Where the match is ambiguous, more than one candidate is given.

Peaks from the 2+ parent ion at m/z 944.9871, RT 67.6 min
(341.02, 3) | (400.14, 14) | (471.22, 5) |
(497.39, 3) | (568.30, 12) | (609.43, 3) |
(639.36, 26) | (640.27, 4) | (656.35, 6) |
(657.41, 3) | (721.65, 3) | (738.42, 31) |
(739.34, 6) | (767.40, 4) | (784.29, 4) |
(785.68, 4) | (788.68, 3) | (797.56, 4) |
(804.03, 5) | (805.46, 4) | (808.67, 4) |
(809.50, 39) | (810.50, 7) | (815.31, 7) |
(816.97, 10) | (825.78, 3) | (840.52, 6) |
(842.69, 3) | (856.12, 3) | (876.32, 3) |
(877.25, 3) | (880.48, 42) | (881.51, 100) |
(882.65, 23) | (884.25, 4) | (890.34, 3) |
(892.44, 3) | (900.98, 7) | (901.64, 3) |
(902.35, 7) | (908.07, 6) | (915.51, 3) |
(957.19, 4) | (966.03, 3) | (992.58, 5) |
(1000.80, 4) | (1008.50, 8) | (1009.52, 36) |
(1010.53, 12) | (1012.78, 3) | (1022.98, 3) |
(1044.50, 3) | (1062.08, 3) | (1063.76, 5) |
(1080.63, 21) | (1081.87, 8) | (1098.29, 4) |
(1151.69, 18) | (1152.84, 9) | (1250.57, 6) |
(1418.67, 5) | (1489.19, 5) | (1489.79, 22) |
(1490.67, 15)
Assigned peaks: 400.14 [y4], 471.22 [y5], 497.39 [b5], 568.30 [b6], 639.36 [b7], 640.27 [b7 isotope], 656.35 [y7], 657.41 [y7 isotope], 738.42 [b8], 739.34 [b8 isotope], 767.40 [y8-NH3], 809.50 [b9], 810.50 [b9 isotope], 880.48 [b10], 881.51 [y9], 882.65 [y9 isotope], 992.58 [y10-NH3], 1008.50 [b11], 1009.52 [y10], 1010.53 [y10 isotope], 1080.63 [y11], 1151.69 [y12], 1152.84 [y12 isotope], 1418.67 [b15], 1489.79 [b16], 1490.67 [b16 isotope]
Possible peptides: {"(+42.01)-SQPAAAAVAAQPQGQAPAGR": "confident, 99%"}
Modified residues: acetylation on the N-terminus
Formula: C79H129N27O27
Error: +2.4 ppm
Matched intensity: 75%
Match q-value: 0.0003

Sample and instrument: Species listed for the study: Triticum aestivum and [Pennisetum] glaucum subsp. monodii. Comparative physiological and proteomic study of drought stress responses in drought-tolerant and susceptible genotypes of pearl millet (843-22B, ICTP8203) and wheat (White Fife, TRI 5630). Roots, leaves and seeds were collected from well-watered control and drought-stressed plants with four biological replicates per condition to define stay-green and senescence proteome signatures. Sample details: extract: total protein, SDS-PAGE pre-fractionated, in-gel tryptic digest. Proteins were digested with trypsin. The instrument was LTQ Orbitrap Elite, and the fragmentation method was CID. Fragment masses are of low resolution, good to about 0.5 m/z.